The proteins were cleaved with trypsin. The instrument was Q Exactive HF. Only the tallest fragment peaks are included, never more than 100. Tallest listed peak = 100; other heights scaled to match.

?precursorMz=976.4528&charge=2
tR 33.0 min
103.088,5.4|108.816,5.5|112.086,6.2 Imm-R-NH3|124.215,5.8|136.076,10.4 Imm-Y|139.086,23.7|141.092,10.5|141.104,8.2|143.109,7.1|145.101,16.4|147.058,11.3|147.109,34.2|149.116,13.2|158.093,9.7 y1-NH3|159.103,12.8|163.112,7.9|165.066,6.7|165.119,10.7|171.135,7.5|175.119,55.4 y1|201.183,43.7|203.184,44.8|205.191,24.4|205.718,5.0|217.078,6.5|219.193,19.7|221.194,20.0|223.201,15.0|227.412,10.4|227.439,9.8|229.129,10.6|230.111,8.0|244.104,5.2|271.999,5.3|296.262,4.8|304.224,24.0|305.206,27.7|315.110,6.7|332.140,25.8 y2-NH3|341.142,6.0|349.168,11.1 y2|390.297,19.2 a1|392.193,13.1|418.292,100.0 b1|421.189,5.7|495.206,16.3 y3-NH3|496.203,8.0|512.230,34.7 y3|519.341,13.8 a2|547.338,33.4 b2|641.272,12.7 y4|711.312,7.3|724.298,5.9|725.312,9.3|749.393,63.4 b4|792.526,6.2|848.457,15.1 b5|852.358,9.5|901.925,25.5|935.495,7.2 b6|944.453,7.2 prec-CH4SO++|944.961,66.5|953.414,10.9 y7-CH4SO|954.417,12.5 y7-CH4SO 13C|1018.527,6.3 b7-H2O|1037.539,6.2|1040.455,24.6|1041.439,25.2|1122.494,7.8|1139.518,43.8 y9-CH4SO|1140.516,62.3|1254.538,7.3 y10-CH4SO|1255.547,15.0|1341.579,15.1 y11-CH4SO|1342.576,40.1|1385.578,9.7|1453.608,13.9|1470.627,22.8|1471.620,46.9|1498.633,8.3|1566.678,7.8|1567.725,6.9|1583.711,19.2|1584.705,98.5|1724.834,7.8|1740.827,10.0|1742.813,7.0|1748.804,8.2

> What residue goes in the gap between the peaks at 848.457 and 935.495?
The interval measures 87.038 and matches serine (S), residue mass 87.032.

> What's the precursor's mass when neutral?
Result 1950.891 Da; calc: (m/z − 1.00728) × 2.

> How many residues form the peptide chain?
The peptide has 13 residues.

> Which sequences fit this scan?
- [+304.2054]-LESDVSTQM[+15.9949]EYC[+71.0371]R	90%

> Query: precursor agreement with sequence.
m/z calculated: 976.4558. Resulting error: -3.0 ppm.

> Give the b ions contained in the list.
b1, b2, b4, b5 and b6.

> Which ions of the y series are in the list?
y1, y2, y3 and y4.

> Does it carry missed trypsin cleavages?
None were missed.